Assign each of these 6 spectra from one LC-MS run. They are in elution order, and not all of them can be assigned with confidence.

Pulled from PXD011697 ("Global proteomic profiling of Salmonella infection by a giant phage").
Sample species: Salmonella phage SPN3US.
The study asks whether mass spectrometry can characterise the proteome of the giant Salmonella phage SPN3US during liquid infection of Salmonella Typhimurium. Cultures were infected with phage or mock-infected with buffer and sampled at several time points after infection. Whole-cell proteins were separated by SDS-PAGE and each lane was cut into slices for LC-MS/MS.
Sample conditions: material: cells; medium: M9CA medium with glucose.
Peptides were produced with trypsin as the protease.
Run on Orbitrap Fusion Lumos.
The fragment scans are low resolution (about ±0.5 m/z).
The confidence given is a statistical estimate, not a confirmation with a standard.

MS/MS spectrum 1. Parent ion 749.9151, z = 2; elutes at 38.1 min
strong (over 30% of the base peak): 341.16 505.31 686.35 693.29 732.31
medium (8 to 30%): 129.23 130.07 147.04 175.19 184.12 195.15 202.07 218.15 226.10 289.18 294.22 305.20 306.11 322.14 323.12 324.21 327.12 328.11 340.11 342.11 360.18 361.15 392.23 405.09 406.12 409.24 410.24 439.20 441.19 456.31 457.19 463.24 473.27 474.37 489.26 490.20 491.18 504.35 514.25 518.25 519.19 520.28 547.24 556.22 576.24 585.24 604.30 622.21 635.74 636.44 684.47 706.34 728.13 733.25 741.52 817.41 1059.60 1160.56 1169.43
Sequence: NPQTGK[Carbamidomethyl]EITIAAAK
Confidence in the match: 65%
Marked peaks:
147.04	y1+
184.12	a2+
195.15	b2-NH3+
218.15	y2+
289.18	y3+
322.14	b3-H2O+
323.12	b3-NH3+
340.11	b3+
360.18	y4+
441.19	b4+
456.31	y5-NH3+
473.27	y5+
693.29	y13++

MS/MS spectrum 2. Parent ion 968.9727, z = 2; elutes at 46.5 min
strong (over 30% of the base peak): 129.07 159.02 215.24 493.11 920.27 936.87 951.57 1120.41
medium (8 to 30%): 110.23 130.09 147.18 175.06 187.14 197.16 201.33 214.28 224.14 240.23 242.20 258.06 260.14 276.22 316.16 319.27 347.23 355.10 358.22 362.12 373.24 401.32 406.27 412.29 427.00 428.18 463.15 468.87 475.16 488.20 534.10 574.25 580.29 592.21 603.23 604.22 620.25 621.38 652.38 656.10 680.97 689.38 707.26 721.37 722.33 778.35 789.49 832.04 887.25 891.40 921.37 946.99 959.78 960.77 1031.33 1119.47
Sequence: KLMDDTIAQAQTSGEAEK picked at isotope +1
Confidence in the match: 99%
Marked peaks:
129.07	y1-H2O+
147.18	y1+
214.28	a2+
224.14	b2-H2O+
242.20	b2+
276.22	y2+
347.23	y3+
373.24	b3+
488.20	b4+
603.23	b5+
620.25	y6+
721.37	y7+
789.49	a7+
920.27	y9+
921.37	y9+ isotope
1119.47	y11+

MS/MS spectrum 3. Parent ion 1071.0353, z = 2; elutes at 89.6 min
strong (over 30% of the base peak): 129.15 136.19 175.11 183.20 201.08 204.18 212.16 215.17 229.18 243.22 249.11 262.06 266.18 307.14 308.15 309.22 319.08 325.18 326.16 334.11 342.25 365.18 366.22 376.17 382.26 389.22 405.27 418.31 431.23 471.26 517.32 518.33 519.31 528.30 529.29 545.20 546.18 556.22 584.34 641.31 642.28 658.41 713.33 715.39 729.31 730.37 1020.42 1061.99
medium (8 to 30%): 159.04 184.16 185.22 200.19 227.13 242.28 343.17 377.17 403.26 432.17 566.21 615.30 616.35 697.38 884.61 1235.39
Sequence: NPIGYLAIVDEM[Oxidation]GNFINSR picked at isotope +2
Confidence in the match: 98%
Marked peaks:
136.19	imm(Y)
175.11	y1+
212.16	b2+
262.06	y2+
307.14	b3-H2O+
308.15	b3-NH3+
325.18	b3+
365.18	b4-NH3+
376.17	y3+
382.26	b4+
545.20	b5+
641.31	b6-NH3+
658.41	b6+
729.31	b7+

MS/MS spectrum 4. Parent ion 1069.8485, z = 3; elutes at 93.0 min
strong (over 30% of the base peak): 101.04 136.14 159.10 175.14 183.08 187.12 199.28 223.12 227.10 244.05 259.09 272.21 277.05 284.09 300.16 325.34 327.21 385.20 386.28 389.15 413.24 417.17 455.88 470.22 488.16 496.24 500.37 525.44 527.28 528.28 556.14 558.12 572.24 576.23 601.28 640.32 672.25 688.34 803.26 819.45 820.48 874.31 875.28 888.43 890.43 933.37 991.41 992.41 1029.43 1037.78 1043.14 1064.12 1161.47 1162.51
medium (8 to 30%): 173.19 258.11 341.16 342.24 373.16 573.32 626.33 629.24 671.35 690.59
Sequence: EFQPSDLGIVSGNTVDN[Deamidated]GDVGITAFATNNPR picked at isotope +1
Confidence in the match: 55%
Competing matches: EFQ[Deamidated]PSDLGIVSGNTVDNGDVGITAFATNNPR picked at isotope +1 25%; EFQPSDLGIVSGN[Deamidated]TVDNGDVGITAFATNNPR picked at isotope +1 10%
Marked peaks under the best match:
175.14	y1+
272.21	y2+
277.05	b2+
386.28	y3+
500.37	y4+
601.28	y5+
672.25	y6+
819.45	y7+
820.48	y7+ isotope
874.31	b8+
890.43	y8+
991.41	y9+
992.41	y9+ isotope
1161.47	y11+
1162.51	y11+ isotope

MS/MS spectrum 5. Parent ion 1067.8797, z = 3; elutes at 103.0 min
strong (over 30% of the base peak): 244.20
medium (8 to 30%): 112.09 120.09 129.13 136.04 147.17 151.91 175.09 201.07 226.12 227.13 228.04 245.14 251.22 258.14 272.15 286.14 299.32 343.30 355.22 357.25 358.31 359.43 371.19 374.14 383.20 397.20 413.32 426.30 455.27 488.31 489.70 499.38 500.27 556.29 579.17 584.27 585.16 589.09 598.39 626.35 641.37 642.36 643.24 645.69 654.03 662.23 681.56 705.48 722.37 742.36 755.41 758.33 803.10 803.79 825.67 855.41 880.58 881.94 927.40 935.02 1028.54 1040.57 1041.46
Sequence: HIGPDAAQQQEMLN[Deamidated]AVGAESLNALTGQIVPK
Confidence in the match: 30%
Competing matches: HIGPDAAQQQEMLNAVGAESLN[Deamidated]ALTGQIVPK 30%; HIGPDAAQ[Deamidated]QQEMLNAVGAESLNALTGQIVPK 5%; HIGPDAAQQQEMLNAVGAESLNALTGQIVPK picked at isotope +1 5%
Marked peaks under the best match:
129.13	y1-H2O+
147.17	y1+
244.20	y2+
251.22	b2+
343.30	y3+
584.27	y5+
641.37	y6+
654.03	b12++
742.36	y7+
1028.54	b10-H2O+
1040.57	y10+
1041.46	y10+ isotope

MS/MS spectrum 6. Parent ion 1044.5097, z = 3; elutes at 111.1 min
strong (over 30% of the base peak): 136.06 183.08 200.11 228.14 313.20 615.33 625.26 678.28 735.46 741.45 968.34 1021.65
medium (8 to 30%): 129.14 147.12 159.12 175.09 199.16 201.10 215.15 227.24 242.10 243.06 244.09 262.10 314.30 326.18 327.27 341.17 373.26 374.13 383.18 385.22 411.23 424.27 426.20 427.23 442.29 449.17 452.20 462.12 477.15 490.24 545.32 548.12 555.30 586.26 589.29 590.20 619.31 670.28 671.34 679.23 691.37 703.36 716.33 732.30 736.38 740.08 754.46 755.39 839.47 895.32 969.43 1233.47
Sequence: QVLTPEFLQQYANELQM[Oxidation]LSQQYAEDK picked at isotope +1
Confidence in the match: 80%
Marked peaks:
129.14	y1-H2O+
136.06	imm(Y)
147.12	y1+
200.11	a2+
228.14	b2+
244.09	y2-H2O+
262.10	y2+
313.20	a3+
341.17	b3+
374.13	y3-NH3+
424.27	b4-H2O+
442.29	b4+
462.12	y4+
625.26	y5+
735.46	y12++
968.34	y8+
969.43	y8+ isotope